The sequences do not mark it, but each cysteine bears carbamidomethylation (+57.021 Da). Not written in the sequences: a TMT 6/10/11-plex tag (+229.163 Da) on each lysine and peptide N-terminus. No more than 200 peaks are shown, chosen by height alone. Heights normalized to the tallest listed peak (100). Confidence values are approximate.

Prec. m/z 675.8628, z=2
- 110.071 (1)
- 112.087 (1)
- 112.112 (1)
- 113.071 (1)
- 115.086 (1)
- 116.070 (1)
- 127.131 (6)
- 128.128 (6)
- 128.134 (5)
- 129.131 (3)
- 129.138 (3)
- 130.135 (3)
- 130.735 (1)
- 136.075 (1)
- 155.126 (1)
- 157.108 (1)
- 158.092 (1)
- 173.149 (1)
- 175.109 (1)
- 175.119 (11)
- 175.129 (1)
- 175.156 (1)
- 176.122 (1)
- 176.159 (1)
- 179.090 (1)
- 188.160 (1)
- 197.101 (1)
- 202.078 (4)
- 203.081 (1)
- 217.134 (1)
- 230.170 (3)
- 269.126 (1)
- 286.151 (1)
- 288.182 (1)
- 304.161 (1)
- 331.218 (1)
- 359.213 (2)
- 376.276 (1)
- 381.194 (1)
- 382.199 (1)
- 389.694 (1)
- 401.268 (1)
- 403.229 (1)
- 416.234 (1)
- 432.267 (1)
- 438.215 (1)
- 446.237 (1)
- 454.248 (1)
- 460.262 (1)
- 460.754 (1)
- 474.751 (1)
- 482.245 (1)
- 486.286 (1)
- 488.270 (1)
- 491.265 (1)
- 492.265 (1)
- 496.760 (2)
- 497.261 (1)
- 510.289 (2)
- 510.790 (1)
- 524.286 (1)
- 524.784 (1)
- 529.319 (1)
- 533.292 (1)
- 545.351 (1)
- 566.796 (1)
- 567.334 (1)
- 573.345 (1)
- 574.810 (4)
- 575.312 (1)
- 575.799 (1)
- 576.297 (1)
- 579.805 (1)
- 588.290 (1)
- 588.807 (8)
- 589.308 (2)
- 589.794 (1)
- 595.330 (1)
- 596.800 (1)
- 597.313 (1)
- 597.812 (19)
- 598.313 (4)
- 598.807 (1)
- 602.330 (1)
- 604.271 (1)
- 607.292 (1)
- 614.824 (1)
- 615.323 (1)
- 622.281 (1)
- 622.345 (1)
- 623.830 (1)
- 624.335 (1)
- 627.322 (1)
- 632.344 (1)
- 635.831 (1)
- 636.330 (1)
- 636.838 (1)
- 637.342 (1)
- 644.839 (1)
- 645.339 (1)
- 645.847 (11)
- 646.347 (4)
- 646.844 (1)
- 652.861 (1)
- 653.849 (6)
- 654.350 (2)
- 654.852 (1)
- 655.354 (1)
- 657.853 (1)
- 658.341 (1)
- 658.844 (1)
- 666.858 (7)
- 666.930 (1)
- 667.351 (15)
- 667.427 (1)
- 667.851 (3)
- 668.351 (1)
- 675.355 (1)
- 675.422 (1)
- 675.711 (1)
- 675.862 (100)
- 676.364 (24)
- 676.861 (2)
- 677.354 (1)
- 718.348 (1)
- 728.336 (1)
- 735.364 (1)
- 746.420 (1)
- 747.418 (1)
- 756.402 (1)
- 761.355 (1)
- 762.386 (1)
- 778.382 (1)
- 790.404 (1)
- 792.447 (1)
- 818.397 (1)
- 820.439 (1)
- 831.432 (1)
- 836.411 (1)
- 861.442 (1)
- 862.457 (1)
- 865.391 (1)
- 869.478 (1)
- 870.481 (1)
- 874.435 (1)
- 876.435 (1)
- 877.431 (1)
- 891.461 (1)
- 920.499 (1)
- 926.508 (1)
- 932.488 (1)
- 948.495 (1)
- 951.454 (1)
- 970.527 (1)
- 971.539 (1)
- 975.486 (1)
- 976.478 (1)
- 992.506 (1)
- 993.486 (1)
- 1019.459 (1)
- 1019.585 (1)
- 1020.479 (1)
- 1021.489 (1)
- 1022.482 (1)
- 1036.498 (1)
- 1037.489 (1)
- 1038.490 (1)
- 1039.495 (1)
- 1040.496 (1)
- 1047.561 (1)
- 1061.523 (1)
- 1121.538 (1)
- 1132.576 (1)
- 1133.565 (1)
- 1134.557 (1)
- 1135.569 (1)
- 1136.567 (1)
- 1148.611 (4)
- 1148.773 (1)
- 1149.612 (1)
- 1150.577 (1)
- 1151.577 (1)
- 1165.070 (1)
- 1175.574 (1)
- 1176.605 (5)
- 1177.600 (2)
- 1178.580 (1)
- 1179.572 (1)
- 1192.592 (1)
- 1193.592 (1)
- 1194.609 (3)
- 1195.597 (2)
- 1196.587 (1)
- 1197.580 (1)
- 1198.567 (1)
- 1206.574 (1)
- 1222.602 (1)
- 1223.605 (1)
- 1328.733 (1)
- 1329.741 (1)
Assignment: ETLPGAQVER, carrying a sodium ion in place of a proton (+21.982 Da) at an undetermined site - good
Neutral mass: 1349.711 Da
Labelled peaks:
immonium R-NH3: 112.087
tag reporter: 127.131
tag reporter: 128.128
tag reporter: 128.134
tag reporter: 129.131
tag reporter: 129.138
tag reporter: 130.135
y1-H2O: 157.108
y1-NH3: 158.092
y1: 175.119
y1 iso1: 176.122
tag ion: 230.170
y2-H2O: 286.151
y2: 304.161
b1: 381.194
b1 iso1: 382.199
y3: 403.229
a2: 454.248
b2: 482.245
a3: 567.334
b3: 595.330
y5: 602.330
prec-H2O^2+: 666.858
prec-NH3^2+: 667.351
prec-NH3^2+ iso1: 667.851
prec-NH3^2+ iso2: 668.351
prec^2+: 675.862
prec^2+ iso1: 676.364
prec^2+ iso2: 676.861
y7: 756.402
a6: 792.447
b6: 820.439
y8: 869.478
y8 iso1: 870.481
a7: 920.499
b7: 948.495
y9: 970.527
y9 iso1: 971.539
b8: 1047.561
a9: 1148.611
a9 iso1: 1149.612
b9: 1176.605
b9 iso1: 1177.600

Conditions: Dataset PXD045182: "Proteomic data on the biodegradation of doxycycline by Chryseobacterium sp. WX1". Taxonomy: Chryseobacterium sp. P567. Proteins were subjected to digestion with trypsin. Which instrument and fragmentation? Orbitrap Exploris 480 and HCD.